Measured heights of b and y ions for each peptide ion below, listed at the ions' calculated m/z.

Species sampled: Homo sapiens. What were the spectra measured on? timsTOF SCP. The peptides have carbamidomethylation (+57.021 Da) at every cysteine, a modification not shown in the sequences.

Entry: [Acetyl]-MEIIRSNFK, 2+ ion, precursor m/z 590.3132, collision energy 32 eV
<peaks>
(303.101, 526) (b2)
(416.185, 886) (b3)
(495.256, 313) (y4)
(529.269, 999) (b4)
(651.357, 579) (y5)
(685.370, 446) (b5)
(764.441, 146) (y6)
(877.525, 386) (y7)
(886.445, 293) (b7)
(1006.568, 373) (y8)
</peaks>

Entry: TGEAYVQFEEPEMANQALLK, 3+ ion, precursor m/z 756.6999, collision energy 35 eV
<peaks>
(359.156, 193) (b4)
(373.281, 399) (y3)
(522.219, 185) (b5)
(557.800, 999) (y10(2+))
(572.377, 168) (y5)
(621.288, 327) (b6)
(686.420, 273) (y6)
(749.346, 319) (b7)
(757.457, 264) (y7)
(760.377, 252) (y13(2+))
(1017.540, 403) (y9)
(1025.457, 92) (b9)
(1154.500, 323) (b10)
</peaks>

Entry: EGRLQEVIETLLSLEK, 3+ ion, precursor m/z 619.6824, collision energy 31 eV
<peaks>
(276.155, 698) (y2)
(357.182, 320) (b6(2+))
(389.239, 415) (y3)
(406.717, 971) (b7(2+))
(456.257, 490) (b4)
(476.271, 999) (y4)
(589.356, 754) (y5)
(702.440, 726) (y6)
(713.358, 886) (b6)
(803.487, 509) (y7)
(812.426, 462) (b7)
(925.510, 490) (b8)
(932.530, 565) (y8)
(1045.614, 707) (y9)
</peaks>

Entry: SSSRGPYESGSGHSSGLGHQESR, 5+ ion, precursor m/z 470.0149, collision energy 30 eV
<peaks>
(262.151, 677) (y2)
(328.659, 838) (y5(2+))
(357.170, 822) (y6(2+))
(391.194, 999) (y3)
(418.204, 556) (b4)
(442.223, 846) (y8(2+))
(475.226, 991) (b5)
(485.739, 838) (y9(2+))
(519.252, 926) (y4)
(529.255, 467) (y10(2+))
(597.784, 741) (y11(2+))
(645.279, 765) (b13(2+))
(656.311, 556) (y5)
(669.811, 983) (y13(2+))
(698.322, 919) (y14(2+))
(713.333, 919) (y6)
(735.342, 330) (b7)
(741.838, 644) (y15(2+))
(826.417, 379) (y7)
(864.385, 379) (b8)
(883.438, 508) (y8)
(951.417, 282) (b9)
(1057.502, 693) (y10)
</peaks>

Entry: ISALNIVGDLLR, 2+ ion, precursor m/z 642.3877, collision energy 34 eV
<peaks>
(272.160, 238) (b3)
(385.245, 523) (b4)
(401.287, 278) (y3)
(499.287, 227) (b5)
(516.314, 278) (y4)
(573.336, 955) (y5)
(612.372, 307) (b6)
(672.404, 999) (y6)
(711.440, 282) (b7)
(785.488, 307) (y7)
(899.531, 439) (y8)
(1012.615, 183) (y9)
(1083.652, 176) (y10)
(1170.684, 216) (y11)
</peaks>